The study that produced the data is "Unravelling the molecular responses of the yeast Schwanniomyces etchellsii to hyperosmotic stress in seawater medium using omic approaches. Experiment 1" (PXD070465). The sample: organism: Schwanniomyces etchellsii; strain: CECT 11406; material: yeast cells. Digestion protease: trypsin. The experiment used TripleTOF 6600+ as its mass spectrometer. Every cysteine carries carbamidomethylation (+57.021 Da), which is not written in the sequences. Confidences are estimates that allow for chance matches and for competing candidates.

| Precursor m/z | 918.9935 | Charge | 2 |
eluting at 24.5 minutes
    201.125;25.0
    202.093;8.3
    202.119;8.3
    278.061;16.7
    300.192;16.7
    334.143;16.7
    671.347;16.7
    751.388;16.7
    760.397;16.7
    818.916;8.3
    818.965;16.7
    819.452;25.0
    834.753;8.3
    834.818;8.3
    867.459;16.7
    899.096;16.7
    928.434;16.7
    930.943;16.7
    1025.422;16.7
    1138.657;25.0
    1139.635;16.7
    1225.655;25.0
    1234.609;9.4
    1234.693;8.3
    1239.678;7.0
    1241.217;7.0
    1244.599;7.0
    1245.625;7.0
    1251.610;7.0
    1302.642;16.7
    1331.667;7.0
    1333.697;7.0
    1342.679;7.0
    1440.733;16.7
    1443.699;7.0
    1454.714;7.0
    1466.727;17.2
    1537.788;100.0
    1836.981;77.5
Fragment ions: 867.46 -> y7 | 1225.66 -> y11 | 1440.73 -> y14 +SGA | 1537.79 -> y15 +P | 201.13 -> b2 +SI | 300.19 -> b3 +V | 760.40 -> y15-H2O^2 | 1836.98 -> prec
Putative peptide: SIVPSGASTGIHEALELR, 90%
Mods: none; Formula: C79H133N23O27; Error: -0.9 ppm; Explained intensity: 44%; Bond coverage: 5 of 17; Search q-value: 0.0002